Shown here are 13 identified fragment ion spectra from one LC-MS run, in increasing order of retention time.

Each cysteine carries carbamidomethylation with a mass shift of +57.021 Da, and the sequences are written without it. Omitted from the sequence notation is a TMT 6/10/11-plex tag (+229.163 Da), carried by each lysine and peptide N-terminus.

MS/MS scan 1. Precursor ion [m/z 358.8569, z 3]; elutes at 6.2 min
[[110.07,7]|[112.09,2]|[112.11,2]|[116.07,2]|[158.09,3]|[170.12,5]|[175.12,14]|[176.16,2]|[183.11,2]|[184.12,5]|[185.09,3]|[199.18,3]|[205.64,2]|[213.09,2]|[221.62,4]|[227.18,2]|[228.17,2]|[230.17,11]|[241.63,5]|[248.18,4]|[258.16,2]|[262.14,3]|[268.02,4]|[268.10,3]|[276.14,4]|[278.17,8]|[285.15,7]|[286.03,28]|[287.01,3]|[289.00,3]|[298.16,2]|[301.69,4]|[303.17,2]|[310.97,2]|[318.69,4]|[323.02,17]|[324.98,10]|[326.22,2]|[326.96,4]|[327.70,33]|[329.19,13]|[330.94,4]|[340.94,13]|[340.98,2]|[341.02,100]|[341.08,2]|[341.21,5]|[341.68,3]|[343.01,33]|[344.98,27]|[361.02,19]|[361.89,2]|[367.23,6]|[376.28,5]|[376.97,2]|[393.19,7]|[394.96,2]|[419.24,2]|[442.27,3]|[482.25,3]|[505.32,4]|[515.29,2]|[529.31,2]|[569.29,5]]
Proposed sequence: HDSIAM(+15.99)R
Certainty: 0.90
Theoretical neutral mass: 1073.5491 Da
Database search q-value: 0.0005
Assignments: imm. H at 110.07, imm. R-NH3 at 112.09, y1-NH3 at 158.09, y1 at 175.12, b1++ at 184.12, cleaved tag at 230.17, b2++ at 241.63, y2-CH4SO at 258.16, b3-H2O++ at 276.14, b3++ at 285.15, y3-CH4SO at 329.19, b1 at 367.23, y3 at 393.19, y4-CH4SO at 442.27, b2 at 482.25, y5-CH4SO at 529.31, b3 at 569.29

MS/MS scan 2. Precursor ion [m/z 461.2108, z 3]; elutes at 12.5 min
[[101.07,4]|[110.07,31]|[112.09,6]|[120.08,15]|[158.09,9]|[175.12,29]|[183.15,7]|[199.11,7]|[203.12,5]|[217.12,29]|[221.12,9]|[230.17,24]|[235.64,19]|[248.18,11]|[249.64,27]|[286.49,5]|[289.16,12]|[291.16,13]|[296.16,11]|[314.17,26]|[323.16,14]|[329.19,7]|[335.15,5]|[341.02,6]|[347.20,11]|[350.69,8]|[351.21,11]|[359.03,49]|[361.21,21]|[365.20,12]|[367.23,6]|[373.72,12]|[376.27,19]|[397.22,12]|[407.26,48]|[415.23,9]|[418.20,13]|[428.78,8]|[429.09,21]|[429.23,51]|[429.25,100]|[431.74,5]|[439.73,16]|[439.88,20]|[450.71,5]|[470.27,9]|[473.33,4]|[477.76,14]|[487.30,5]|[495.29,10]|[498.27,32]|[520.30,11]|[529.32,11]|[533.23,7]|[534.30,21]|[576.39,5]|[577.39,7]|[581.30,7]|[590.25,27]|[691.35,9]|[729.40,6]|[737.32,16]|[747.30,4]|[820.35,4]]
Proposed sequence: MHM(+15.99)FGDENR
Certainty: 0.99
Theoretical neutral mass: 1380.6117 Da
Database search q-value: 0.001
Assignments: imm. H at 110.07, imm. R-NH3 at 112.09, imm. F at 120.08, y1-NH3 at 158.09, y1 at 175.12, cleaved tag at 230.17, b2++ at 249.64, y2 at 289.16, b3++ at 323.16, b1 at 361.21, y3 at 418.20, parent-CH4SO+++ at 439.88, a2 at 470.27, b2 at 498.27, y4 at 533.23, b3-CH4SO at 581.30, y5 at 590.25, y6 at 737.32, y7-CH4SO at 820.35

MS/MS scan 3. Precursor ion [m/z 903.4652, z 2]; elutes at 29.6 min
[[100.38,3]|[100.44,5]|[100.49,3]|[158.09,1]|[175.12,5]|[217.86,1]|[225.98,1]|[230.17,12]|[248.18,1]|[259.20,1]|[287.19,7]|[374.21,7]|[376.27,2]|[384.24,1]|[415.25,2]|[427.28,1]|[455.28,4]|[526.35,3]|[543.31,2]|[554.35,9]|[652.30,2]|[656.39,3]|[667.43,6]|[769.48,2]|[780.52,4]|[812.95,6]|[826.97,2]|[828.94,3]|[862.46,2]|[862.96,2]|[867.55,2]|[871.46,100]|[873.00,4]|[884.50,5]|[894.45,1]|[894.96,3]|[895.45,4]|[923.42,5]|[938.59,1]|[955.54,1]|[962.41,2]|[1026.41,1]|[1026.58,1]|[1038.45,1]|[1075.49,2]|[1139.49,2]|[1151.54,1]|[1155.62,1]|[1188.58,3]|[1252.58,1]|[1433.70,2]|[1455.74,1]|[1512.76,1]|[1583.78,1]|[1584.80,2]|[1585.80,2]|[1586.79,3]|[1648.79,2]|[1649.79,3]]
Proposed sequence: GPAVIISASGM(+15.99)CNAGR
Certainty: 0.99
Theoretical neutral mass: 1804.9127 Da
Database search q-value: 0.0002
Source protein: MBL fold metallo-hydrolase (DQK91_08175, A0A6P1ZHB3)
Assignments: y1-NH3 at 158.09, y1 at 175.12, cleaved tag at 230.17, a1 at 259.20, b1 at 287.19, b2 at 384.24, a3 at 427.28, b3 at 455.28, a4 at 526.35, b4 at 554.35, b5 at 667.43, b6 at 780.52, b7 at 867.55, parent-CH4SO++ at 871.46, parent-H2O++ at 894.45, b8 at 938.59, y10-CH4SO at 962.41, y10 at 1026.41, y11-CH4SO at 1075.49, y11 at 1139.49, y12-CH4SO at 1188.58, y12 at 1252.58

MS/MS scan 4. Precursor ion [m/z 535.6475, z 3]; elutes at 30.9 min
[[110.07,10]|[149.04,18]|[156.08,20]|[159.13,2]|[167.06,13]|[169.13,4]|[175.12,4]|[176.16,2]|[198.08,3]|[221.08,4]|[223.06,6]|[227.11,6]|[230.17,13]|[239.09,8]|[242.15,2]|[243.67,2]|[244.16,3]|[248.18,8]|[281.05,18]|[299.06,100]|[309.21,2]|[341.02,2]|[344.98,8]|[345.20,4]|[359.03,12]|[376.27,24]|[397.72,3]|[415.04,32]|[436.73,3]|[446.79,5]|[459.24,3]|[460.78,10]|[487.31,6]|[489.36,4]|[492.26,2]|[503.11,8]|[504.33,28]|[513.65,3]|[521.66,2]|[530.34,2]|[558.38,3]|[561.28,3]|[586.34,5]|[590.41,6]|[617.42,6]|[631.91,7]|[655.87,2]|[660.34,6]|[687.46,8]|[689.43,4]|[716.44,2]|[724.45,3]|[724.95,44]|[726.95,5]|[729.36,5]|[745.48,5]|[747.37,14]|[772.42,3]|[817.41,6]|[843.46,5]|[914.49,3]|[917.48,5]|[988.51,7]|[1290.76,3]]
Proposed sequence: EVSDSIGAIQK
Certainty: 0.99
Theoretical neutral mass: 1603.9187 Da
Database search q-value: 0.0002
Assignments: cleaved tag at 230.17, y2-NH3++ at 244.16, y3++ at 309.21, y1 at 376.27, y2-NH3 at 487.31, y2 at 504.33, y3 at 617.42, b4 at 660.34, b5-H2O at 729.36, y5 at 745.48, b5 at 747.37, b7 at 917.48, b8 at 988.51

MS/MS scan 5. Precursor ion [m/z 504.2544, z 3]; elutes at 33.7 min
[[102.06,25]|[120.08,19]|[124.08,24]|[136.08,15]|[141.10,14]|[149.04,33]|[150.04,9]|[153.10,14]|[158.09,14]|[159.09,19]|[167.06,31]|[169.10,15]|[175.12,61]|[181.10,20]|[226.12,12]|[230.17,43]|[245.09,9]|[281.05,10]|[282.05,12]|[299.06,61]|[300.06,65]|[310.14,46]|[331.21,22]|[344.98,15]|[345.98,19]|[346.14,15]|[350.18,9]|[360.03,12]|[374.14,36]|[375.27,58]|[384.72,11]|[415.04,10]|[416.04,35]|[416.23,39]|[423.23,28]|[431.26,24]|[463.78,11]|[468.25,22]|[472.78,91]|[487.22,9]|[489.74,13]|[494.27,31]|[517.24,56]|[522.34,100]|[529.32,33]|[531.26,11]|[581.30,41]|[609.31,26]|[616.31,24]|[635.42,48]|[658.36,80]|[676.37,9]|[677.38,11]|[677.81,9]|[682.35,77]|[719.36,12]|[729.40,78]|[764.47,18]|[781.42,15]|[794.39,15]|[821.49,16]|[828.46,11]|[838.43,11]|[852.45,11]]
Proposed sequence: DGDVTGQWFTR
Certainty: 0.99
Theoretical neutral mass: 1509.7415 Da
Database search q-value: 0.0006
Source protein: Histone deacetylase (DQK91_07335, A0A6P1ZJ03)
Assignments: imm. F at 120.08, y1-NH3 at 158.09, imm. W at 159.09, y1 at 175.12, cleaved tag at 230.17, b3 at 517.24, y4 at 609.31, b4 at 616.31, y5-H2O at 719.36, y6 at 794.39
Likely also present: ADIEAVTSYGVR/3 at m/z 503.94, with y3 at 331.21, b2 at 416.23, y4 at 494.27, b3 at 529.32, y5 at 581.30, b4 at 658.36, y6 at 682.35, b5 at 729.40, y7 at 781.42, b6 at 828.46, y8 at 852.45

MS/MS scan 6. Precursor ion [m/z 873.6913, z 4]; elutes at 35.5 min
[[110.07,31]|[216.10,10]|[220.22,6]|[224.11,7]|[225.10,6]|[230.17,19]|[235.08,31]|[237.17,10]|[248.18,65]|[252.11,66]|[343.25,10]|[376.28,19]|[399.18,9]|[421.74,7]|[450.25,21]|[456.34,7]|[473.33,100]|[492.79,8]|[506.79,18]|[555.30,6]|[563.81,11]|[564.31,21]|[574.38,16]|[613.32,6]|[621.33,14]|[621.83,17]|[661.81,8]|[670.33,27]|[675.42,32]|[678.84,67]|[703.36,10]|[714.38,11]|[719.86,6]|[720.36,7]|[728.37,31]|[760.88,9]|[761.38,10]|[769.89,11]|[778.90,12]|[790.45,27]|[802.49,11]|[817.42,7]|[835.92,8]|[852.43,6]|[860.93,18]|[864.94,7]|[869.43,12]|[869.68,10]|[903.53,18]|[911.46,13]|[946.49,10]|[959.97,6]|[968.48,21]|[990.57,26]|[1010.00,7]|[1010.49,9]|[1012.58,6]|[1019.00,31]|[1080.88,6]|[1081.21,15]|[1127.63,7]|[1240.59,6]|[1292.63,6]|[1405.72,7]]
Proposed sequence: NHFTIGINDDVTNTSLDYDHSLDTTPK
Certainty: 0.99
Theoretical neutral mass: 3490.7258 Da
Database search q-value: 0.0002
Source protein: Pyruvate:ferredoxin oxidoreductase (nifJ, A0ABX6NC80)
Assignments: imm. H at 110.07, int. TN at 216.10, int. HS at 225.10, cleaved tag at 230.17, y2++ at 237.17, y1 at 376.28, b5++ at 421.74, b6++ at 450.25, y2 at 473.33, b7++ at 506.79, b8-NH3++ at 555.30, b8++ at 563.81, y8++ at 564.31, y3 at 574.38, y9-NH3++ at 613.32, b9++ at 621.33, y9++ at 621.83, b10-NH3++ at 670.33, y4 at 675.42, b10++ at 678.84, y10++ at 703.36, b11-NH3++ at 719.86, b11-NH3++ isotope at 720.36, b11++ at 728.37, y11++ at 760.88, y11++ isotope at 761.38, b12-H2O++ at 769.89, b12++ at 778.90, y5 at 790.45, y12++ at 817.42, b13++ at 835.92, y13-NH3++ at 852.43, y13++ at 860.93, parent-NH3++++ at 869.43, parent-NH3++++ isotope at 869.68, y6 at 903.53, y14++ at 911.46, y15-NH3++ at 959.97, y15++ at 968.48, y7 at 990.57, y16-H2O++ at 1010.00, y16-NH3++ at 1010.49, b7 at 1012.58, y16++ at 1019.00, y8 at 1127.63, y20++ at 1240.59, y10 at 1405.72

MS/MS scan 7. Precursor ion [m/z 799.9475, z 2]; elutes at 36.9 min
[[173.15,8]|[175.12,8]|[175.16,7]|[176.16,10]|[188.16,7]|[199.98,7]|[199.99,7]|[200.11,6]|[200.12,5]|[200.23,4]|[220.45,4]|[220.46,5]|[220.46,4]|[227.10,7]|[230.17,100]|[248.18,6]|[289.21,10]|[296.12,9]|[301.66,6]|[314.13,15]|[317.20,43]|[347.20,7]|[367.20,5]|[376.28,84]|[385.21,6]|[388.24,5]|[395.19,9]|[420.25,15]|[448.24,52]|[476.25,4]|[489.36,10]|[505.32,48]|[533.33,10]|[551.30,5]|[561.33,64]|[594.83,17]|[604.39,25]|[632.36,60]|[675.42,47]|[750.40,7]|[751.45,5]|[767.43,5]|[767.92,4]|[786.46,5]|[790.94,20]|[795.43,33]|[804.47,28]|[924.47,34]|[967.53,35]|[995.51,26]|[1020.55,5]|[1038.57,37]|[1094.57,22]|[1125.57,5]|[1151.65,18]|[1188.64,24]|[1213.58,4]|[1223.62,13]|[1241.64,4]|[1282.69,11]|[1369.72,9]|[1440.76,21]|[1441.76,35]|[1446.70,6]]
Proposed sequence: SMLAYEAVEK
Certainty: 0.99
Theoretical neutral mass: 1597.8791 Da
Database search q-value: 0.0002
Assignments: cleaved tag at 230.17, a1 at 289.21, b1 at 317.20, y1 at 376.28, a2 at 420.25, b2 at 448.24, y2 at 505.32, a3 at 533.33, b3 at 561.33, y3 at 604.39, b4 at 632.36, y4 at 675.42, a5 at 767.43, y5-H2O at 786.46, parent-H2O++ at 790.94, b5 at 795.43, y5 at 804.47, b6 at 924.47, y6 at 967.53, b7 at 995.51, y7-H2O at 1020.55, y7 at 1038.57, b8 at 1094.57, y8 at 1151.65, b9 at 1223.62, y9 at 1282.69
Likely also present: SAYAQFVEEATR/2 at m/z 800.91, with y1 at 175.12, y3 at 347.20, b2 at 388.24, y4 at 476.25, b3 at 551.30, b5 at 750.40, b8 at 1125.57, y10 at 1213.58

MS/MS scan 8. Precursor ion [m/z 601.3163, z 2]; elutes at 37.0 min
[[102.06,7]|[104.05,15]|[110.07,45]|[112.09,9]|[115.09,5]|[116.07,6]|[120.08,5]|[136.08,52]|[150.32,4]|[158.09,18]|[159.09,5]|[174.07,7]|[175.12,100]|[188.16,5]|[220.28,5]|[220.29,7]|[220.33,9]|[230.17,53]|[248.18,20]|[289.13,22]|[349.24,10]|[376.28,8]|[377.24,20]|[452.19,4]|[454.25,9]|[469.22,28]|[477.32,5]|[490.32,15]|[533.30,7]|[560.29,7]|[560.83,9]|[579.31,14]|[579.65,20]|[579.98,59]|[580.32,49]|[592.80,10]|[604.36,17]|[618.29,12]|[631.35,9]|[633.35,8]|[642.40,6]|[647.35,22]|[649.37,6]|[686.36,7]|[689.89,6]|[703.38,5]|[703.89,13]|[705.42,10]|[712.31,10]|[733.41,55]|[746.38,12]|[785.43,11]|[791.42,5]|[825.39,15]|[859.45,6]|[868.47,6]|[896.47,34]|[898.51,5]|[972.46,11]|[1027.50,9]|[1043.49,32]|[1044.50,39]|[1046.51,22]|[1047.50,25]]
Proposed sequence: FLNEYMR
Certainty: 0.99
Theoretical neutral mass: 1200.6164 Da
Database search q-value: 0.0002
Source protein: Glycosyltransferase family 2 protein (DQK91_07770, A0A6P1ZHG8)
Assignments: imm. E at 102.06, imm. M at 104.05, imm. R-NH3 at 112.09, imm. F at 120.08, imm. Y at 136.08, y1-NH3 at 158.09, y1 at 175.12, cleaved tag at 230.17, y2-NH3 at 289.13, a1 at 349.24, b1 at 377.24, y3-NH3 at 452.19, y3 at 469.22, b2 at 490.32, parent-NH3++ at 592.80, b3 at 604.36, a4 at 705.42, y5 at 712.31, b4 at 733.41, y6 at 825.39, a5 at 868.47, b5 at 896.47, b6 at 1027.50
Likely also present: AAADAGVIIAAGDTK/3 at m/z 601.35, with y1 at 376.28, y2 at 477.32, y4 at 649.37, b6 at 686.36, b7 at 785.43, b8 at 898.51

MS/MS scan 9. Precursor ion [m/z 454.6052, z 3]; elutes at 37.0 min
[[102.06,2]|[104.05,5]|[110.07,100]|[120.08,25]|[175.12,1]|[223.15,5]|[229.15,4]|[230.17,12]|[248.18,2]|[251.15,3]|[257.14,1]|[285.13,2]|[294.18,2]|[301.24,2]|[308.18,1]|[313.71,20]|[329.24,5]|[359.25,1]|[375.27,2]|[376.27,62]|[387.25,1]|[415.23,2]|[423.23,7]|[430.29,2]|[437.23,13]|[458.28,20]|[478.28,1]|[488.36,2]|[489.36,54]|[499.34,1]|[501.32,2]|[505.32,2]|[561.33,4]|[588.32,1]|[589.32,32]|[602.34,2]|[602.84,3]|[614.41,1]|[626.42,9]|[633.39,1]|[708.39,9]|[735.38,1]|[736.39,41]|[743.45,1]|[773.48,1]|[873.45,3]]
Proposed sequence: VEMFHIK
Certainty: 0.99
Theoretical neutral mass: 1360.7943 Da
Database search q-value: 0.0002
Assignments: imm. E at 102.06, imm. M at 104.05, imm. H at 110.07, imm. F at 120.08, int. HI-CO at 223.15, cleaved tag at 230.17, int. HI at 251.15, int. FH-CO at 257.14, int. FH at 285.13, a1 at 301.24, y3++ at 313.71, b1 at 329.24, y1-NH3 at 359.25, y1 at 376.27, y4++ at 387.25, a2 at 430.29, b5++ at 437.23, b2 at 458.28, y2 at 489.36, a3 at 561.33, b3 at 589.32, y3 at 626.42, a4 at 708.39, b4 at 736.39, y4 at 773.48, b5 at 873.45

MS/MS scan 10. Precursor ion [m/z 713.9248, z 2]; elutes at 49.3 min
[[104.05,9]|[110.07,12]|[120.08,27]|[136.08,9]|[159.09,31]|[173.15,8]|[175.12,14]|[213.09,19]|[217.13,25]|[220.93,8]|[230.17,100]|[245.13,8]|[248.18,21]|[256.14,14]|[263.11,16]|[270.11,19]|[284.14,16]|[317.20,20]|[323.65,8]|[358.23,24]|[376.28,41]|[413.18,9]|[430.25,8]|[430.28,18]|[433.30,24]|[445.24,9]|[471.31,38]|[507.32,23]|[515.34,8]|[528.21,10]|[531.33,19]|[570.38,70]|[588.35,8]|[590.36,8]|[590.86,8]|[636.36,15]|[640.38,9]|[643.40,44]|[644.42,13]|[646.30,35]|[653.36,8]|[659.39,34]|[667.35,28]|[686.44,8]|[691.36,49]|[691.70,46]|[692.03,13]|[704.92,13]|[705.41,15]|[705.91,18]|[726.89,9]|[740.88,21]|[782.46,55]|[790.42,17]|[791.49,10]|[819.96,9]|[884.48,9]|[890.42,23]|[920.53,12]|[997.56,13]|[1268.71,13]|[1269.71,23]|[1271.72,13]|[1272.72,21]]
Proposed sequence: SLTLFEMK
Certainty: 0.99
Theoretical neutral mass: 1425.8307 Da
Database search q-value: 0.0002
Source protein: MBL fold metallo-hydrolase (E8L03_03655, A0ABX6NCK7)
Assignments: imm. M at 104.05, imm. F at 120.08, cleaved tag at 230.17, b1 at 317.20, y1 at 376.28, b2 at 430.28, y2 at 507.32, b3 at 531.33, y3 at 636.36, b4 at 644.42, parent-H2O++ at 704.92, parent-NH3++ at 705.41, parent-NH3++ isotope at 705.91, b5 at 791.49, b6 at 920.53, y6 at 997.56

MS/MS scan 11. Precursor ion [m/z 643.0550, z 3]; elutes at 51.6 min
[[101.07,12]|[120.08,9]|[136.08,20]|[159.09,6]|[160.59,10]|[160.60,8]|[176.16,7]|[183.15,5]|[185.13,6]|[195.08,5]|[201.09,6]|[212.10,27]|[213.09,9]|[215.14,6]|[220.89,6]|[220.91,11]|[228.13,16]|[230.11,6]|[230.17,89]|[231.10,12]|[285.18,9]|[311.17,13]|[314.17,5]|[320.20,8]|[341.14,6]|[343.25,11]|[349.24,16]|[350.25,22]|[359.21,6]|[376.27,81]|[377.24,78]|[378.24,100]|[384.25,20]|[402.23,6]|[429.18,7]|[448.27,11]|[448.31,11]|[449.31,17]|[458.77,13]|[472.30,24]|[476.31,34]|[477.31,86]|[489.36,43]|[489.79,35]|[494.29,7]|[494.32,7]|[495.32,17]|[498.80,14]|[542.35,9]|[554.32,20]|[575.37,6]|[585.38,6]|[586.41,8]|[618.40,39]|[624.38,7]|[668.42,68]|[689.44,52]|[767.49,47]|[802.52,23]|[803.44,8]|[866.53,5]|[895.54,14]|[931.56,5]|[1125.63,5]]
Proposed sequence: EIPVVQTELAELK
Certainty: 0.99
Theoretical neutral mass: 1926.1443 Da
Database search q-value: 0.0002
Assignments: imm. Q at 101.07, cleaved tag at 230.17, int. ELA at 314.17, b1 at 359.21, y1 at 376.27, b2 at 472.30, y2 at 489.36, y3 at 618.40, b4 at 668.42, y4 at 689.44, b5 at 767.49, y5 at 802.52, b6 at 895.54, y6 at 931.56, b8 at 1125.63

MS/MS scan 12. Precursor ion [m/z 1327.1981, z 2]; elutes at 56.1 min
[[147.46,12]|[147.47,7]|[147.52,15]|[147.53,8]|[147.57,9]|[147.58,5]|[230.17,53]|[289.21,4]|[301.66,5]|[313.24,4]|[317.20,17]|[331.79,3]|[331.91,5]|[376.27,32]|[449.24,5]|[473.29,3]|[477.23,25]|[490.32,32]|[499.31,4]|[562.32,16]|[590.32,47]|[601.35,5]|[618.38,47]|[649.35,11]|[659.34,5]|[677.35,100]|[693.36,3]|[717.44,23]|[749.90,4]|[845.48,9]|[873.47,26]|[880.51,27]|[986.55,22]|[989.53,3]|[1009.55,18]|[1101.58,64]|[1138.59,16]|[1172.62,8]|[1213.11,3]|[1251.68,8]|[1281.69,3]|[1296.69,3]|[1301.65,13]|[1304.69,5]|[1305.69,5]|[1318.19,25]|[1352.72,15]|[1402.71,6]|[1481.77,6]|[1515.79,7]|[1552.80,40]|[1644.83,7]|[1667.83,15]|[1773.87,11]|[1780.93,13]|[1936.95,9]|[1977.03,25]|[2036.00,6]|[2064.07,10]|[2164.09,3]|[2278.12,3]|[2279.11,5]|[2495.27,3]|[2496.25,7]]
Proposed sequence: SCLSPVLDAETLEEYVQNK
Certainty: 0.99
Theoretical neutral mass: 2652.3722 Da
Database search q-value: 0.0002
Assignments: cleaved tag at 230.17, a1 at 289.21, b1 at 317.20, y1 at 376.27, a2 at 449.24, y2-NH3 at 473.29, b2 at 477.23, y2 at 490.32, a3 at 562.32, b3 at 590.32, y3-NH3 at 601.35, y3 at 618.38, a4 at 649.35, b4-H2O at 659.34, b4 at 677.35, y4 at 717.44, a6 at 845.48, b6 at 873.47, y5 at 880.51, b7 at 986.55, y6 at 1009.55, b8 at 1101.58, y7 at 1138.59, b9 at 1172.62, y8 at 1251.68, b10 at 1301.65, parent-H2O++ at 1318.19, y9 at 1352.72, b11 at 1402.71, y10 at 1481.77, b12 at 1515.79, y11 at 1552.80, b13 at 1644.83, y12 at 1667.83, b14 at 1773.87, y13 at 1780.93, b15 at 1936.95, y15 at 1977.03, b16 at 2036.00, y16 at 2064.07, b18 at 2278.12, b18 isotope at 2279.11

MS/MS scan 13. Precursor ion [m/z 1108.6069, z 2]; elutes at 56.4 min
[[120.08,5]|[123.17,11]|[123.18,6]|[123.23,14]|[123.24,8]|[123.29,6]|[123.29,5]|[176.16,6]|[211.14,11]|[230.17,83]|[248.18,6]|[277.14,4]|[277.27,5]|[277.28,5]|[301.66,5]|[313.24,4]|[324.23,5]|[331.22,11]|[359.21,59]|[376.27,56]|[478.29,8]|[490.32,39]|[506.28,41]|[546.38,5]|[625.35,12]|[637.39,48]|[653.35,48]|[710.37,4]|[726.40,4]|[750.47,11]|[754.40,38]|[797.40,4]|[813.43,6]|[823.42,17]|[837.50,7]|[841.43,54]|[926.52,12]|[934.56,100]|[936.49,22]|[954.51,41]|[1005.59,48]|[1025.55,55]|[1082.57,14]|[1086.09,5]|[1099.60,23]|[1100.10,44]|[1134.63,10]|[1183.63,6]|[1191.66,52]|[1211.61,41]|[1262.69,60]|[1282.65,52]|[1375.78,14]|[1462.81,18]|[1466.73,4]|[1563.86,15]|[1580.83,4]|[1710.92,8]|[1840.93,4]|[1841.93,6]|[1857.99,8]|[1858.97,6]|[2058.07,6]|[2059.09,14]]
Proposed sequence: EFFTSIAGEAPSIFNK
Certainty: 0.99
Theoretical neutral mass: 2215.1931 Da
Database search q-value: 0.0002
Source protein: L-glutamate gamma-semialdehyde dehydrogenase (pruA, A0A6P1ZER8)
Assignments: imm. F at 120.08, cleaved tag at 230.17, a1 at 331.22, b1 at 359.21, y1 at 376.27, a2 at 478.29, y2 at 490.32, b2 at 506.28, a3 at 625.35, y3 at 637.39, b3 at 653.35, a4 at 726.40, y4 at 750.47, b4 at 754.40, a5 at 813.43, b5-H2O at 823.42, y5 at 837.50, b5 at 841.43, a6 at 926.52, y6 at 934.56, b6 at 954.51, y7 at 1005.59, b7 at 1025.55, b8 at 1082.57, parent-H2O++ at 1099.60, parent-H2O++ isotope at 1100.10, y8 at 1134.63, y9 at 1191.66, b9 at 1211.61, y10 at 1262.69, b10 at 1282.65, y11 at 1375.78, y12 at 1462.81, b12 at 1466.73, y13 at 1563.86, y14 at 1710.92, b15 at 1840.93, b15 isotope at 1841.93, y15 at 1857.99

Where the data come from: The sample originates from Oceanidesulfovibrio marinus. Cells lysed by sonication in 8 M urea; reduced, alkylated, trypsin digested; TMT labelled, pooled; high-pH reverse-phase fractionation; nanoLC-MS/MS on Q Exactive Plus, NSI positive mode, data-dependent acquisition. Sample conditions: run type: fraction series; strain: CS1; material: cells. Digestion was done with trypsin. Peptides were fragmented with HCD and the spectra were recorded on Q Exactive Plus.